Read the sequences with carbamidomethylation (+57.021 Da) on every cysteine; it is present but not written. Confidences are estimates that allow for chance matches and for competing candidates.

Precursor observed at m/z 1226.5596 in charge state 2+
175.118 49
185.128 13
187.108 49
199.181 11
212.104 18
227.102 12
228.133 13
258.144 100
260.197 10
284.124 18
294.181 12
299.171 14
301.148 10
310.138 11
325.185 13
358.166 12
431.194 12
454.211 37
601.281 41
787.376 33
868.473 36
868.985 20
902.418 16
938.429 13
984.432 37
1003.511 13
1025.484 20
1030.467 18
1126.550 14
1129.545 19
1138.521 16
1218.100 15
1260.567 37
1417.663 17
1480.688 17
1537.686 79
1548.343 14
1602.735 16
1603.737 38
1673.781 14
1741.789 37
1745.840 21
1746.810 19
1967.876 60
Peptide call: SVALNPEGFGGYMVQDSVFCFK (fairly confident, 90%)
PTMs: only the fixed ones
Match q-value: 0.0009
Taxon: Dreissena polymorpha
Observed mass: 2451.105 Da
Peaks accounted for: 294.181 y2+, 454.211 y3+, 601.281 y4+, 787.376 y6+, 902.418 y7+, 1030.467 y8+, 1129.545 y9+, 1260.567 y10+, 1480.688 y12+, 1537.686 y13+, 1741.789 y15+, 1967.876 y17+, 984.432 y17++, 187.108 b2+, 258.144 b3+, 185.128 AL internal, 212.104 NP internal, 227.102 PE internal, 228.133 LN internal, 284.124 PEG internal, 299.171 ALN internal, 325.185 LNP internal, 431.194 PEGF internal

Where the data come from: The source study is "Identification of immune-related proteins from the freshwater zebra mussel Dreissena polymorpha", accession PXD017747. The sample was obtained from Dreissena polymorpha. The digest was prepared with trypsin. MS/MS acquired on Q Exactive HF.